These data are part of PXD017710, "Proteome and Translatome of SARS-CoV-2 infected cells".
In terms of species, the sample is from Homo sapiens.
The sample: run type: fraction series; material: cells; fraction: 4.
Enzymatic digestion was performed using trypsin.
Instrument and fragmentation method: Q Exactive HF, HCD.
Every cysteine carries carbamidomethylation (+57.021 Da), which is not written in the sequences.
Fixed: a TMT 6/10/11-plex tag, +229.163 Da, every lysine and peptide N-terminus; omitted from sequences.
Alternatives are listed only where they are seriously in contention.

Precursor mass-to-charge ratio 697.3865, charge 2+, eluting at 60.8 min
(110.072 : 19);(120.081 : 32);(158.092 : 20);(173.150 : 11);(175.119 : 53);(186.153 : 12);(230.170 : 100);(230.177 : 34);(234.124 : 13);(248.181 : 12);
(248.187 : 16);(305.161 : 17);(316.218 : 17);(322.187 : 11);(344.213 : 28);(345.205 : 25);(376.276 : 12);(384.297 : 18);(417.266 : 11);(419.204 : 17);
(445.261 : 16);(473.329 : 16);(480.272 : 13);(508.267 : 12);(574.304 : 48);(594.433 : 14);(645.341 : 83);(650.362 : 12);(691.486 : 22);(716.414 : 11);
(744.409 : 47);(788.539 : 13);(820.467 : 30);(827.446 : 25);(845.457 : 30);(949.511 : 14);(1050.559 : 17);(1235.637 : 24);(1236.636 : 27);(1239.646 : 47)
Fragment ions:
120.081,Imm-F
158.092,y1-NH3
175.119,y1
230.170,intact tag
305.161,y2-NH3
316.218,a1
322.187,y2
344.213,b1
417.266,a2
419.204,y3-NH3
445.261,b2
574.304,b3
645.341,b4
650.362,y5
716.414,a5
744.409,b5
820.467,y7
827.446,b6-H2O
845.457,b6
949.511,y8
1050.559,y9
Possible peptides:
1. NTEAVTLNFR | confident
Error: +1.5 ppm | Share of listed intensity explained: 64% | Protein: Cleavage and polyadenylation specificity factor subunit 3 (CPSF3, Q9UKF6) | Organism: Homo sapiens | Measured neutral mass: 1392.758 Da | Order not shown by the fragments: L7-N8